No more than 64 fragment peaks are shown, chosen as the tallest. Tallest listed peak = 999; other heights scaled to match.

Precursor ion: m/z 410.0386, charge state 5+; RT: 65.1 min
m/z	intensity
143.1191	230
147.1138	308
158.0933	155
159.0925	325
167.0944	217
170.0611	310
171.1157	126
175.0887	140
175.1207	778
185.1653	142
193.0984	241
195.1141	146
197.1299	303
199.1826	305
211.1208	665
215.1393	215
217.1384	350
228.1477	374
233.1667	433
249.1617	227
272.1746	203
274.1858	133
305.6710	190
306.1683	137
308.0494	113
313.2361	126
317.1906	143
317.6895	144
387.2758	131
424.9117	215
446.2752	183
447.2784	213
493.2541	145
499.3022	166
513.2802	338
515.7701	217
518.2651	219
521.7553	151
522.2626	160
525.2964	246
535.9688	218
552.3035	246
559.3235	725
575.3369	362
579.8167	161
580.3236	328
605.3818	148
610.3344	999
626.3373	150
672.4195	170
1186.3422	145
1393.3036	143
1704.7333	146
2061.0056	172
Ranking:
1) ARITGYIIKYEKPGSPPR (firm)
Formula: C94H152N26O25
Monoisotopic mass: 2045.1422 Da
Precursor mass error: +7.0 ppm
Fragment annotation:
143.1191	230	?
147.1138	308	?
158.0933	155	y1-NH3
159.0925	325	?
167.0944	217	?
170.0611	310	?
171.1157	126	b3++
175.0887	140	?
175.1207	778	y1
185.1653	142	?
193.0984	241	?
195.1141	146	?
197.1299	303	?
199.1826	305	?
211.1208	665	b2-NH3
215.1393	215	?
217.1384	350	?
228.1477	374	b2
233.1667	433	?
249.1617	227	?
272.1746	203	y2
274.1858	133	?
305.6710	190	y6++
306.1683	137	?
308.0494	113	?
313.2361	126	a3
317.1906	143	?
317.6895	144	?
387.2758	131	?
424.9117	215	?
446.2752	183	?
447.2784	213	?
493.2541	145	?
499.3022	166	b5
513.2802	338	y5
515.7701	217	y9++
518.2651	219	int(YEKP)
521.7553	151	?
522.2626	160	?
525.2964	246	?
535.9688	218	?
552.3035	246	?
559.3235	725	?
575.3369	362	?
579.8167	161	y10++
580.3236	328	?
605.3818	148	?
610.3344	999	y6
626.3373	150	?
672.4195	170	?
1186.3422	145	?
1393.3036	143	?
1704.7333	146	?
2061.0056	172	?

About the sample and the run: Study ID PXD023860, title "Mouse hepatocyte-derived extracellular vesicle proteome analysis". Material from Mus musculus was analysed. Sample conditions: strain: AML12; material: extracellular vesicles from hepatocyte conditioned medium; genotype: wild type; medium: serum-free medium; time: 48 h conditioning; extract: ultracentrifugation EV pellet. enzyme=trypsin. Instrument | Q Exactive.